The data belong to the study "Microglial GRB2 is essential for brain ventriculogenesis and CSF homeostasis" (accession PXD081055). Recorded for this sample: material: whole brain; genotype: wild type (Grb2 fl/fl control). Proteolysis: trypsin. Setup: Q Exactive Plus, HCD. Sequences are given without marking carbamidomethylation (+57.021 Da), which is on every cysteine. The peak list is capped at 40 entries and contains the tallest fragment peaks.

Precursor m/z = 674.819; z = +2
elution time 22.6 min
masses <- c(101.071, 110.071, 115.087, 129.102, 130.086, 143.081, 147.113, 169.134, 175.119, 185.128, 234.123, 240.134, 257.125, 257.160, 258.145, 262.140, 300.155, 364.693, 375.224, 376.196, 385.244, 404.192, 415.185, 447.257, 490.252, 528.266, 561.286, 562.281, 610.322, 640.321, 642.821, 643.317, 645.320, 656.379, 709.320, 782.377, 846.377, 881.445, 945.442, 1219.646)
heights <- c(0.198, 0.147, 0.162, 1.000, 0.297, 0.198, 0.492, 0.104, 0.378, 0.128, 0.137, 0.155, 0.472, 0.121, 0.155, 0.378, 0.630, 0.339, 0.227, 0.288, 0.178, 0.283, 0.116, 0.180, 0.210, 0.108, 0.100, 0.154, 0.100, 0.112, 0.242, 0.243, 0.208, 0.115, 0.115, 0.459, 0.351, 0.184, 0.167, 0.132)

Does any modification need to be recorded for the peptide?
Yes, specifically oxidation on M7.

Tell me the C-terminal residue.
Lysine, i.e. K.

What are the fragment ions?
147.113 y1 +K, 447.257 y4 +TAQ, 562.281 y5 +D, 709.320 y6 +M[+15.9949], 846.377 y7 +H, 945.442 y8 +V, 143.081 b2 +AA, 257.125 b3 +N, 404.192 b4 +F, 640.321 b6 +VH, 129.102 y1-H2O, 130.086 y1-NH3, 257.160 y2-H2O, 258.145 y2-NH3, 645.320 y6-CH4SO, 782.377 y7-CH4SO, 881.445 y8-CH4SO, 115.087 a2, 376.196 a4, 642.821 p-CH4SO++, 101.071 Imm-Q, 110.071 Imm-H, 643.317 p-CH4SO++ 13C

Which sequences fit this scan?
AANFVHM[+15.9949]DTAQK, confident, 99%

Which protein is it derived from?
Calcium/calmodulin-dependent protein kinase type IV (Camk4, P08414), residues 300 to 311.

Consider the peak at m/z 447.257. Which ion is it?
The m/z 447.257 peak is y4, meaning the last 4 residues (TAQK), charge 1+.

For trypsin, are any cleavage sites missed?
None present.